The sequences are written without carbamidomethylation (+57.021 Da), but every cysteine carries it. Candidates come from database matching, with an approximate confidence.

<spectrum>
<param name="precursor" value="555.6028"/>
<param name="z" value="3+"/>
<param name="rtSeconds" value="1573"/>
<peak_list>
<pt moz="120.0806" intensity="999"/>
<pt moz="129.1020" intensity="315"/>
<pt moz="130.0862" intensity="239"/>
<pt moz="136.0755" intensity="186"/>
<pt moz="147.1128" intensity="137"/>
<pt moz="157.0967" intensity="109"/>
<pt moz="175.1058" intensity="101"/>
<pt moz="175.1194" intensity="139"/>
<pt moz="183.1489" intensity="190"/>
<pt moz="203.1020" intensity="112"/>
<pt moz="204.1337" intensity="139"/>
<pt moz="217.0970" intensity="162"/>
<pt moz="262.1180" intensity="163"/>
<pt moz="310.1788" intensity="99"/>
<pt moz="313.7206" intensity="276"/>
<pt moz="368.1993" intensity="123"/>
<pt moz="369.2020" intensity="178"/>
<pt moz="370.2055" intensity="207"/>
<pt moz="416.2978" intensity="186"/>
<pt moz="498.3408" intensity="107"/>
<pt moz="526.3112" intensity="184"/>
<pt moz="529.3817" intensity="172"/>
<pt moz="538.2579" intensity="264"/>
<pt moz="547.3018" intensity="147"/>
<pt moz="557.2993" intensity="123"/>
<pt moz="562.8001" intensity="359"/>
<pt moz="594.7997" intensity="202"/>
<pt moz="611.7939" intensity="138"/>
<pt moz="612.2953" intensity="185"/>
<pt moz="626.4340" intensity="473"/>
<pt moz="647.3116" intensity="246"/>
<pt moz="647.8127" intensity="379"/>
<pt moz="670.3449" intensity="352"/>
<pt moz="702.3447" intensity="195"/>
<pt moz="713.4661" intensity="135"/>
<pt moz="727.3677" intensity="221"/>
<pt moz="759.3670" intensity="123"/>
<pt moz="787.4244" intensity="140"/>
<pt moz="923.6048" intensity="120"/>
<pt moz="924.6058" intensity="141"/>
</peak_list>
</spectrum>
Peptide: FNSQPM(ox)RFDHTIR 0.90
Modified residues: oxidation on M6 | Monoisotopic mass: 1663.7889 Da | Matched intensity: 35% | From protein: Vitellogenin domain-containing protein (apobb.1, A0A8C4GX89) | Protein positions: 1779-1791 | Protein's organism: Dicentrarchus labrax | Observed mass: 1663.787 Da | Residues the ladder does not order: S3-Q4, P5-D9, H10-I12
Marked peaks: 120.0806 is imm(F), 175.1194 is y1, 262.1180 is b2, 526.3112 is y4, 562.8001 is y9-CH4SO^2, 594.7997 is y9^2, 670.3449 is y11-CH4SO^2, 702.3447 is y11^2, 727.3677 is y12-CH4SO^2, 759.3670 is y12^2

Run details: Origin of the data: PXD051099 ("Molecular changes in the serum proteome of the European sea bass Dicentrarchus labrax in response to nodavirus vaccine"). Species of origin: Dicentrarchus labrax. Experimental condition: material: blood serum. The proteins were cleaved with trypsin. The mass spectrometer used for acquisition was Orbitrap Exploris 480.